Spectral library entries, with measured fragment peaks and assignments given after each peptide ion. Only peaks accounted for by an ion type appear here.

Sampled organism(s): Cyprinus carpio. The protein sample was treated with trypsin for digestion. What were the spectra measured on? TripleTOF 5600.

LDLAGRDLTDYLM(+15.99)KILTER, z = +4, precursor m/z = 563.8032
1233.61 = 146 "b(11)"
1019.58 = 85 "y(8)"
906.50 = 258 "y(7)"
842.50 = 820 "y(7)-CH4SO"
759.47 = 759 "y(6)"
741.38 = 86 "b(7)"
713.70 = 408 "y(18) 3+"
675.36 = 380 "y(17) 3+"
637.67 = 234 "y(16) 3+"
631.37 = 563 "y(5)"
591.83 = 234 "y(9) 2+"
559.83 = 203 "y(9)-CH4SO 2+"
518.29 = 1000 "y(4)"
342.20 = 114 "b(3)"
304.16 = 89 "y(2)"
229.12 = 294 "b(2)"
How sure: very high

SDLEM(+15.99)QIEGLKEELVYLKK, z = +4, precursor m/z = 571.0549
1448.83 = 256 "y(12)"
1430.83 = 171 "y(12)-H2O"
1149.70 = 171 "y(9)"
1021.59 = 322 "y(8)"
1003.56 = 144 "y(8)-H2O"
892.55 = 307 "y(7)"
836.98 = 201 "y(14)-NH3 2+"
763.49 = 233 "y(6)"
720.30 = 172 "b(6)"
686.34 = 180 "b(12)-H2O 2+"
660.41 = 235 "y(11) 2+"
650.43 = 414 "y(5)"
592.22 = 159 "b(5)"
551.35 = 1000 "y(4)"
445.19 = 156 "b(4)"
388.29 = 359 "y(3)"
276.10 = 206 "M(+15.99)Q internal"
275.21 = 553 "y(2)"
243.13 = 177 "LE internal"
203.07 = 318 "b(2)"
175.07 = 172 "a(2)"
147.11 = 249 "y(1)"
136.07 = 168 "Y immonium"
129.10 = 812 "y(1)-H2O"
How sure: very high